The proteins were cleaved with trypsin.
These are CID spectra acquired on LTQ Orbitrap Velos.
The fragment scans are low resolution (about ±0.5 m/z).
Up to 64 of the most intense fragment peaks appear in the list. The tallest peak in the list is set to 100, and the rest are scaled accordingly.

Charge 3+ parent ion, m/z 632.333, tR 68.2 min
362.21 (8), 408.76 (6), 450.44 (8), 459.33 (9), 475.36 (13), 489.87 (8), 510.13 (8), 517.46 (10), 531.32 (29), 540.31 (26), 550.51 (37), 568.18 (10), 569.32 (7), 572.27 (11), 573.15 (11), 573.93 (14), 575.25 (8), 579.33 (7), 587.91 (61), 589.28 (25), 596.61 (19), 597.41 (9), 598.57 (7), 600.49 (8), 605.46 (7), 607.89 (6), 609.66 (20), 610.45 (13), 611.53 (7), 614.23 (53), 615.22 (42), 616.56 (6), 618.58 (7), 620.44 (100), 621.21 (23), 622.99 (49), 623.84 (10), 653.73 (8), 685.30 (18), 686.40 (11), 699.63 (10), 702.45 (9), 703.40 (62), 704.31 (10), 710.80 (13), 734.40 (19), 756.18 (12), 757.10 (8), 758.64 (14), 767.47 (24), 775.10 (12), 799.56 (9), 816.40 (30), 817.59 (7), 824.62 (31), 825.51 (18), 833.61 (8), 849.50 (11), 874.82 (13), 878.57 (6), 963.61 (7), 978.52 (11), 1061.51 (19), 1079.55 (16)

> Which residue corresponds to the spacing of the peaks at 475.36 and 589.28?
The gap amounts to 113.92; the matching residue is asparagine (N) at residue mass 114.04.

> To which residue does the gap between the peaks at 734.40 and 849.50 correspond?
gap=115.10; residue=aspartate (D); residue mass=115.03

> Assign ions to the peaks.
362.21,y3 +NTK
475.36,y4 +L
589.28,y5 +N
703.40,y6 +N
816.40,y7 +I
408.76,y7^2+
459.33,y8^2+ +T
734.40,b7
849.50,b8 +D
978.52,b9 +E
489.87,b9^2+
1079.55,b10 +T
540.31,b10^2+
653.73,b12^2+ +IN
710.80,b13^2+ +N
767.47,b14^2+ +L
824.62,b15^2+ +N
874.82,b16^2+ +T
685.30,y6-18
450.44,y8-18^2+
531.32,b10-18^2+
587.91,b11-18^2+
550.51,b5 or y15-18^3+
572.27,y5-17 or y10-18^2+
704.31,y6 isotope
817.59,y7 isotope

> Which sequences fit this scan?
DIHIAALDETINNLNTK, probability 0.99

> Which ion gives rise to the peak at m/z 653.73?
The identity of the m/z 653.73 peak is b12^2+: the first 12 residues (DIHIAALDETIN), charge 2+.

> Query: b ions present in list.
b7, b8, b9, b10, b12, b13, b14, b15 and b16.

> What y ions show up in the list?
y3, y4, y5, y6, y7 and y8.